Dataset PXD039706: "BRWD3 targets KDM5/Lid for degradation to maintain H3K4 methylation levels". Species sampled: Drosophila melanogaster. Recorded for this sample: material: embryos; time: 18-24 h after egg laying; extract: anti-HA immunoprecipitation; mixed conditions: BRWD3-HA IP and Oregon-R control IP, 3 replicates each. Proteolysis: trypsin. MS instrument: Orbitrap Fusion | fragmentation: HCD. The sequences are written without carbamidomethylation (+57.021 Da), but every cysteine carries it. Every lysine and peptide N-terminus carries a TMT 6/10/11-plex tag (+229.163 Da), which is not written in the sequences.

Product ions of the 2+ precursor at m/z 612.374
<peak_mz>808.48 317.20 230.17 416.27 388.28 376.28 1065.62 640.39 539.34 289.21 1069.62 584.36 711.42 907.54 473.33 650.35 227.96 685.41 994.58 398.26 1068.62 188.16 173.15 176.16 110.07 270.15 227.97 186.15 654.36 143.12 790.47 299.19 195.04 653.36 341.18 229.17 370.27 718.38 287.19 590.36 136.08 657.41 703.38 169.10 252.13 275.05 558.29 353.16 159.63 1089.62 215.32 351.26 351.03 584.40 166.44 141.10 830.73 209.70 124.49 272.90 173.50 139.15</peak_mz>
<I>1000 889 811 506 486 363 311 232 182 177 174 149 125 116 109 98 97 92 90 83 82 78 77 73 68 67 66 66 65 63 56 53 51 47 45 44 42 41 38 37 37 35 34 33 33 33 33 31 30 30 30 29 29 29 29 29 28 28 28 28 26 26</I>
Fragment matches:
376.28  y1
539.34  y2
640.39  y3
711.42  y4
808.48  y5
907.54  y6
317.20  b1
416.27  b2
584.36  b4
685.41  b5
790.47  y5-H2O
398.26  b2-H2O
289.21  a1
388.28  a2
657.41  a5
141.10  PA-CO internal
169.10  PA internal
252.13  PAT-H2O internal
270.15  PAT internal
136.08  immonium Y
230.17  whole tag
Leading candidate: SVPATYK
Assignment confidence: secure, 99%
Also possible: -
Chemical formula: C51[13C]8H96N10[15N]2O15
Calculated mass: 1222.7327 Da
Intensity explained: 69%
Bonds covered: 6 of 6
Observed mass: 1222.733 Da
Order not shown by the fragments: none